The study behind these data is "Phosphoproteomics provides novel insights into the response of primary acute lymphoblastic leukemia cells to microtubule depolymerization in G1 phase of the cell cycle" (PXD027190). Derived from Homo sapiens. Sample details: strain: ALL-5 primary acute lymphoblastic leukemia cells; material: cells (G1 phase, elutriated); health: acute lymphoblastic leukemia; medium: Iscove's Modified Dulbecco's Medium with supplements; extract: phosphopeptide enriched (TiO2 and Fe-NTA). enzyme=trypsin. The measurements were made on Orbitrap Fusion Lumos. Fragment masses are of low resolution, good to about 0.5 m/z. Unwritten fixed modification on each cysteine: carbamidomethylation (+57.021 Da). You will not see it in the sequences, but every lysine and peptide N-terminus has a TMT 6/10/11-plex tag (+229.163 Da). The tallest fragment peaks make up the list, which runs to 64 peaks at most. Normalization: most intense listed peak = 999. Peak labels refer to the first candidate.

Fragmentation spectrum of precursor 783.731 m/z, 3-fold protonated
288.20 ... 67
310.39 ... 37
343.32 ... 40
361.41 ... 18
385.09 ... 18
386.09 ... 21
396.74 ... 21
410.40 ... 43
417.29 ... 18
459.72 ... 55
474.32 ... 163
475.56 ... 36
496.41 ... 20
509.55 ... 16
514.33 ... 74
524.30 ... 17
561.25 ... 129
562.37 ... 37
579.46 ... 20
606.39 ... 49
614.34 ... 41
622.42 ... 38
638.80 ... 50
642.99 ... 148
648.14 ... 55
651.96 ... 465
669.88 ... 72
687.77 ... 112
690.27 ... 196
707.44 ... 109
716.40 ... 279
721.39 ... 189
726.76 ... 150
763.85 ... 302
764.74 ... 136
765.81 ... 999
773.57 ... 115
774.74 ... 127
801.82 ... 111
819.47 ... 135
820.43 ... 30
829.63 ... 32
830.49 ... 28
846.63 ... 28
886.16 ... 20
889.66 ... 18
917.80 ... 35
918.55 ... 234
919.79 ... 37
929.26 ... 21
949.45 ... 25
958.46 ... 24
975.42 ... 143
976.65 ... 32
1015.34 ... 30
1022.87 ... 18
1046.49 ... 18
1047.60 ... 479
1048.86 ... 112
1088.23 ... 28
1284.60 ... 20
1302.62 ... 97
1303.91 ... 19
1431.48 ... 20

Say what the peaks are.
288.20 (y2 +LR), 417.29 (y3 +E), 474.32 (y4 +G), 561.25 (y5 +S), 690.27 (y6 +E), 975.42 (y9 +GEV), 1302.62 (y12 +PTE), 651.96 (y12^2), 765.81 (y14^2 +VE), 343.32 (b1 +L), 819.47 (b5), 1047.60 (b7 +VE), 687.77 (b10^2 +PTE), 1088.23 (b18^2), 642.99 (y12-18^2), 622.42 (b4-98), 721.39 (b5-98), 614.34 (b9-18^2), 638.80 (b10-98^2), 579.46 (a3), 707.44 (b11-18^2 or y13-18^2), 716.40 (y13^2 or b11^2), 918.55 (b6 or y8), 562.37 (y5 13C), 820.43 (b5 13C)

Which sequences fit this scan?
LPS[+79.9663]IVVEPTEGEVESGELR - 0.98

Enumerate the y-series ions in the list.
y2, y3, y4, y5, y6, y9, y12 and y14.

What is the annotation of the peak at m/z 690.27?
The ion y6 gives the peak at m/z 690.27; it corresponds to the last 6 residues (ESGELR), charge 1+.

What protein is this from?
Protein LBH (LBH, Q53QV2), residues 61 to 79.